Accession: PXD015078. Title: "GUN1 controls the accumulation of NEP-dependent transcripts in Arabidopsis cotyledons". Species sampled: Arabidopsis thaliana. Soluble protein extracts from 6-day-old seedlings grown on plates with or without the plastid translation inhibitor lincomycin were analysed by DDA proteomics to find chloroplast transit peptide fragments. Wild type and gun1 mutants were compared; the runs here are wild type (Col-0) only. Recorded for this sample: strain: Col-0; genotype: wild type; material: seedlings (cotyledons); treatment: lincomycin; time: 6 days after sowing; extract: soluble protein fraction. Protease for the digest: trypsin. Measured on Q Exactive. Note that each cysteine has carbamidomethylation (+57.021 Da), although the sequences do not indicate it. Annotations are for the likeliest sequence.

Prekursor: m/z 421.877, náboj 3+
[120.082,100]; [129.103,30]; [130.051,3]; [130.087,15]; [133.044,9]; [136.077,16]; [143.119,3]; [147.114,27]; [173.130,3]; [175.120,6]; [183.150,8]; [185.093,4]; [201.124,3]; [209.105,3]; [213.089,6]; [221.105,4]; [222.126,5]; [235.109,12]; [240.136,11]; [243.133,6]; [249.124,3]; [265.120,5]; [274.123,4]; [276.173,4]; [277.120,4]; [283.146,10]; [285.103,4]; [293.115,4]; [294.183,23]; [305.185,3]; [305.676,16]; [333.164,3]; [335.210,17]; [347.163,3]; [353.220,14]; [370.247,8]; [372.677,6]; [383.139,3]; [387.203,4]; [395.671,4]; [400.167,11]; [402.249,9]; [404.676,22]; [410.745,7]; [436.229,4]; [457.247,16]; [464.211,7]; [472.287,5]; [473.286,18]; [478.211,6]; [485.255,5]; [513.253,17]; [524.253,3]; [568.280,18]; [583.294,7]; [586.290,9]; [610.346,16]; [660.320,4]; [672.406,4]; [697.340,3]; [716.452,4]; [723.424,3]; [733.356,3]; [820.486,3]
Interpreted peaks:
147.114: y1
294.183: y2
457.247: y3
586.290: y4
733.356: y5
129.103: y1-H2O
130.087: y1-NH3
276.173: y2-H2O
568.280: y4-H2O
240.136: b2-H2O
353.220: b3-H2O
513.253: b4-H2O
660.320: b5-H2O
249.124: FE-CO internal
265.120: EY-CO internal
274.123: LC internal
277.120: FE internal
293.115: EY internal
120.082: immonium F
133.044: immonium C(cam)
136.077: immonium Y
Peptide matches:
1) EKLCFEYFK	near certain
PTMs: only the fixed ones
Chemical formula: C60H86N12O16S
Explained intensity: 54%
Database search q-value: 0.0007
Order not fixed by the main ion series: E1-C4